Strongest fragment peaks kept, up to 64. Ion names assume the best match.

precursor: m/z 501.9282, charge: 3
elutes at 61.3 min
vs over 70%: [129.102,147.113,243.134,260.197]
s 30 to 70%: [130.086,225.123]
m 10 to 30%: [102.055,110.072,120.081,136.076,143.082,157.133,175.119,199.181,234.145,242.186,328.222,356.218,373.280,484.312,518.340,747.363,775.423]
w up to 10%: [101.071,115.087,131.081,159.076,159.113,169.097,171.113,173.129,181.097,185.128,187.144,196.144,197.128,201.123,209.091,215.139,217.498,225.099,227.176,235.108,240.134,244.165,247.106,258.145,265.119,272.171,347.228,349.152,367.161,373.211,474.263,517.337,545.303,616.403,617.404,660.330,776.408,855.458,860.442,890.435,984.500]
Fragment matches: y1 +K = 147.113, y2 +L = 260.197, y3 +S = 347.228, y7 = 855.458, y8 +E = 984.500, y1-H2O = 129.102, y1-NH3 = 130.086, y2-H2O = 242.186, E immonium = 102.055, H immonium = 110.072, Y immonium = 136.076
Top candidate: VKEYEEEIHSLK
Chance of being right: 90%
PTMs: none; Molecular formula: C67H106N16O23; Monoisotopic mass: 1502.7617 Da; Mass error: +0.7 ppm; Share of listed intensity explained: 40%; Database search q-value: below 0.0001; Taxon: Homo sapiens

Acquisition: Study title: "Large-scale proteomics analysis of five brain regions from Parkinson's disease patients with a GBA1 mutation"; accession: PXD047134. The biological material was derived from Homo sapiens. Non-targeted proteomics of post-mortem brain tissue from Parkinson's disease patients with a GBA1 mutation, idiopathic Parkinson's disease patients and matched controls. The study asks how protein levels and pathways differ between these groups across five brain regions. The sample: material: brain tissue; clinical group: idiopathic Parkinson's disease. Proteolytic enzyme: trypsin. Tandem mass spectra were obtained on Q Exactive HF by means of HCD fragmentation.